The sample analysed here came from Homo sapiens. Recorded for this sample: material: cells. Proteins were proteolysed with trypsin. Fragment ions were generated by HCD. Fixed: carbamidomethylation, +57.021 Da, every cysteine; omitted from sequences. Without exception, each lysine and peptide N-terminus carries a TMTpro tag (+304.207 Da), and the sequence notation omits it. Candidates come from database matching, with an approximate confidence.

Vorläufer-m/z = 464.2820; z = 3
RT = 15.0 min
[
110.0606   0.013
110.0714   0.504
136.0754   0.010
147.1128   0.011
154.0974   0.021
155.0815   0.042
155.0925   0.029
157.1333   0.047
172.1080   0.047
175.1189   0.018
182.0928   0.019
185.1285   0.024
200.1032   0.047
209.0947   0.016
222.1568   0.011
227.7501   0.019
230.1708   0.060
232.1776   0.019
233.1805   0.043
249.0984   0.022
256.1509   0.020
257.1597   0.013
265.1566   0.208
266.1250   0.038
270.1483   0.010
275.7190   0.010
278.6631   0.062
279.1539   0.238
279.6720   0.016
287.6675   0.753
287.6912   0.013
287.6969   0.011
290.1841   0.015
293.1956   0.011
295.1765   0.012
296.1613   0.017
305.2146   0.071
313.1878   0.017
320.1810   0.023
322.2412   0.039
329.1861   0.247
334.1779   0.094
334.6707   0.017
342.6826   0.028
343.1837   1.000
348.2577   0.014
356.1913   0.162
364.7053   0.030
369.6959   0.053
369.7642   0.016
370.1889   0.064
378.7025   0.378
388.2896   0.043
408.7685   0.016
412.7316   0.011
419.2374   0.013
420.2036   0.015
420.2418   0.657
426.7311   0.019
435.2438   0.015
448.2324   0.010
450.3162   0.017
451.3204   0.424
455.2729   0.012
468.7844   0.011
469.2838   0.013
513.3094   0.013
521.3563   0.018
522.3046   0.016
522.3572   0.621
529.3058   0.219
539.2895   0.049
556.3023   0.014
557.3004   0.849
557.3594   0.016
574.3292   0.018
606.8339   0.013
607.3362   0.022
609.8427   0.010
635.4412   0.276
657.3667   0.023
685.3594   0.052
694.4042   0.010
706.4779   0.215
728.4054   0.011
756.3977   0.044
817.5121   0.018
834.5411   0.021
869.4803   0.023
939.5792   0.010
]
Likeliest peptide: DHQALAK (0.99)
Error: +1.2 ppm
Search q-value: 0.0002
Source protein: Protein argonaute-2 (AGO2, Q9UKV8)
Protein positions: 838-844
Precursor neutral mass: 1389.824 Da
Labelled peaks:
451.3204 → y1
522.3572 → y2
635.4412 → y3
706.4779 → y4
834.5411 → y5
420.2418 → b1
557.3004 → b2
279.1539 → b2^2
685.3594 → b3
343.1837 → b3^2
756.3977 → b4
378.7025 → b4^2
869.4803 → b5
435.2438 → b5^2
817.5121 → y5-NH3
539.2895 → b2-H2O
270.1483 → b2-H2O^2
334.1779 → b3-H2O^2
334.6707 → b3-NH3^2
369.6959 → b4-H2O^2
370.1889 → b4-NH3^2
426.7311 → b5-NH3^2
529.3058 → a2
657.3667 → a3
728.4054 → a4
157.1333 → internal AL-CO
172.1080 → internal QA-CO
185.1285 → internal AL
200.1032 → internal QA
266.1250 → internal HQ
313.1878 → internal QAL
110.0714 → H immonium
305.2146 → whole tag